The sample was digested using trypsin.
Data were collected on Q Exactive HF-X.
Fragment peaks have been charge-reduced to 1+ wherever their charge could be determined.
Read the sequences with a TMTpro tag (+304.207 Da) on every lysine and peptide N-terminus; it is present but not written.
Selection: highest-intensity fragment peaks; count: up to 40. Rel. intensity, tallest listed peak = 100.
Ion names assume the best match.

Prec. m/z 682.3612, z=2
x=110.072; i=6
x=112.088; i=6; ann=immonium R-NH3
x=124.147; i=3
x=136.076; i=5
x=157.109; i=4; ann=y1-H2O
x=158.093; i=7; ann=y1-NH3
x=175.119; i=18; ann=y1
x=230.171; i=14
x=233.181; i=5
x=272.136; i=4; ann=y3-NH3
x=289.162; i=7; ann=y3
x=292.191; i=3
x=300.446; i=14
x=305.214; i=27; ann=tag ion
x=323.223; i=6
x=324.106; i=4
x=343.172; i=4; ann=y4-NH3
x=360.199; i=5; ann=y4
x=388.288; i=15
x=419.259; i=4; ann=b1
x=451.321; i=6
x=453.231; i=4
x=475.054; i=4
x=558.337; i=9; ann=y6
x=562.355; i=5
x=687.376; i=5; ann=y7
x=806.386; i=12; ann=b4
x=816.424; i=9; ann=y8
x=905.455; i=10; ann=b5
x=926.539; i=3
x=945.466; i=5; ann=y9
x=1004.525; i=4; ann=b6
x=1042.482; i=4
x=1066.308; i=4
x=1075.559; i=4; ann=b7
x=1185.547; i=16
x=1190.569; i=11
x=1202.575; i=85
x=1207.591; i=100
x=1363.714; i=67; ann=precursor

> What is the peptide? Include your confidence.
NQ(+0.98)EEVVAGGR
Confidence in the match: 99%
Not ruled out: none in contention

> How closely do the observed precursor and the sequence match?
Since the calculated m/z is 682.3605, the error works out to +1.1 ppm.

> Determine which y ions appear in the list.
y1, y3, y4, y6, y7, y8 and y9.

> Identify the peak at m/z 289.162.
The peak at m/z 289.162 is y3: the last 3 residues (GGR), charge 1+.